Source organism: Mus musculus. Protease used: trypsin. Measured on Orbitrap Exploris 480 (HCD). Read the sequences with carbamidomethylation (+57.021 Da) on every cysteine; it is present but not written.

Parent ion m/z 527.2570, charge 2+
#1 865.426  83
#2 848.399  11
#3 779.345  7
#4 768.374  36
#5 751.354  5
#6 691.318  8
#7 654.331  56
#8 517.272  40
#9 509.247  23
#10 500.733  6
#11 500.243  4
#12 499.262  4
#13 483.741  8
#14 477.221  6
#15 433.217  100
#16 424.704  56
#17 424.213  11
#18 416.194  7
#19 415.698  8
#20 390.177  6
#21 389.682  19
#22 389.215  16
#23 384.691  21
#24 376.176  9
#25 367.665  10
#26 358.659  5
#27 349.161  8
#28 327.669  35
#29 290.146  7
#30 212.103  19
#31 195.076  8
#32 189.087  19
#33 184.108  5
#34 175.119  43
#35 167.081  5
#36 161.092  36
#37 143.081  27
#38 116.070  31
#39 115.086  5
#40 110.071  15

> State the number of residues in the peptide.
Number of residues: 9.

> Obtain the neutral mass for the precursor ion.
First m/z − 1.00728, then × 2: 1052.499 Da.

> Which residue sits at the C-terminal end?
Arginine, R.

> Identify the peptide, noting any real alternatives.
STPNHQVDR [high]

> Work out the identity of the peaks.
{"imm. H": 110.071, "a2": 161.092, "y1": 175.119, "internal PN-CO": 184.108, "b2": 189.087, "internal PN": 212.103, "y2": 290.146, "y5 2+": 327.669, "internal PNH": 349.161, "y6-NH3 2+": 376.176, "y6 2+": 384.691, "y3": 389.215, "y7-H2O 2+": 424.213, "y7-NH3 2+": 424.704, "y7 2+": 433.217, "internal PNHQ": 477.221, "y8 2+": 483.741, "y4-H2O": 499.262, "y4-NH3": 500.243, "y4": 517.272, "y5": 654.331, "internal PNHQVD": 691.318, "y6-NH3": 751.354, "y6": 768.374, "y7-NH3": 848.399, "y7": 865.426}